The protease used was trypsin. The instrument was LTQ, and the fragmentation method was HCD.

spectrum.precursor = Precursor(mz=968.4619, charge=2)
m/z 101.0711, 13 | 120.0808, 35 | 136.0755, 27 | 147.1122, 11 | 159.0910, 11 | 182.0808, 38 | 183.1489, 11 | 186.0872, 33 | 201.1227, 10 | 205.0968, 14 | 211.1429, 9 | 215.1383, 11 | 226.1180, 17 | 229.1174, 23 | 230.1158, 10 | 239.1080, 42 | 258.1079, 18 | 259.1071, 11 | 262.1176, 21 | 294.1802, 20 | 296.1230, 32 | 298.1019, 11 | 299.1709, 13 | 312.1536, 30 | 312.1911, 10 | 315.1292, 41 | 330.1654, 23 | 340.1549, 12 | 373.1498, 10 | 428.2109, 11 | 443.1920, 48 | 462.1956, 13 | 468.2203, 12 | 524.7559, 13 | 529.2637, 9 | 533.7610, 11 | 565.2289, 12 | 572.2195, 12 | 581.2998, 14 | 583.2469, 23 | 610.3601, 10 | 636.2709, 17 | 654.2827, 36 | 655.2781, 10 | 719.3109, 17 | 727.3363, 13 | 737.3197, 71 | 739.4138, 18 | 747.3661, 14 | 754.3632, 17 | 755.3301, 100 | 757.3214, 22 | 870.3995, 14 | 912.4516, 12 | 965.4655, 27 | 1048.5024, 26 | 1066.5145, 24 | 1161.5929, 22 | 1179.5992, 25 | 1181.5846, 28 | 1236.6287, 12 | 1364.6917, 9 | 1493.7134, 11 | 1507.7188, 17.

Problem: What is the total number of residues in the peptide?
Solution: Residues: 18.

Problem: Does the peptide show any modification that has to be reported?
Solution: The answer is no.

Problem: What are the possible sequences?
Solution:
  THTQDATPLTLGQEFGGY | 0.99

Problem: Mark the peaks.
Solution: imm(Q) = 101.0711, imm(F) = 120.0808, imm(Y) = 136.0755, y1 = 182.0808, PL-CO internal = 183.1489, GQ internal = 186.0872, FG internal = 205.0968, PL internal = 211.1429, LT internal = 215.1383, QE internal = 258.1079, FGG internal = 262.1176, TPL-H2O internal = 294.1802, y3 = 296.1230, LGQ internal = 299.1709, TPL internal = 312.1911, QDA internal = 315.1292, LGQE internal = 428.2109, y4 = 443.1920, GQEF internal = 462.1956, b4 = 468.2203, b10-H2O 2+ = 524.7559, b10 2+ = 533.7610, b11-H2O 2+ = 581.2998, b5 = 583.2469, b6-H2O = 636.2709, b6 = 654.2827, a7 = 727.3363, b7-H2O = 737.3197, b14 2+ = 747.3661, b7 = 755.3301, y7 = 757.3214, y8 = 870.3995, b9 = 965.4655, b10-H2O = 1048.5024, b10 = 1066.5145, b11-H2O = 1161.5929, b11 = 1179.5992, y11 = 1181.5846, b12 = 1236.6287, b13 = 1364.6917, b14 = 1493.7134

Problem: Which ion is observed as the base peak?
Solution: The ion b7 gives the peak at m/z 755.3301; it corresponds to the first 7 residues (THTQDAT), charge 1+.